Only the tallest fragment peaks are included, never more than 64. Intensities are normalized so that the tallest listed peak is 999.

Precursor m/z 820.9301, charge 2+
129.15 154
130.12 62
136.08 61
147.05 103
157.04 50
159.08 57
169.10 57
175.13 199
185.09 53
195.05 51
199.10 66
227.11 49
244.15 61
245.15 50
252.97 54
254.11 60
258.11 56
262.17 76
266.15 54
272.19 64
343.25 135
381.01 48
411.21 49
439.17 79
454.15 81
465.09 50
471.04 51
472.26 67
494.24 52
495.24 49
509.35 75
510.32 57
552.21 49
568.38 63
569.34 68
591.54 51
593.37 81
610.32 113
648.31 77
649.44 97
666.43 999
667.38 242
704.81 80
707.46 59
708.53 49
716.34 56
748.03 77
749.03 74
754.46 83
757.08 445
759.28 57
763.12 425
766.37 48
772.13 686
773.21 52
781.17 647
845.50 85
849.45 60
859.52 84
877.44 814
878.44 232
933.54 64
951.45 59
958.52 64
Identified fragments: no ion series assigned
Hits: no peptide assigned
Measured neutral mass: 1639.846 Da

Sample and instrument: Species: Mus musculus. The instrument in this experiment was Orbitrap Fusion Lumos. Low-resolution MS/MS; allow 0.5 m/z on fragment masses.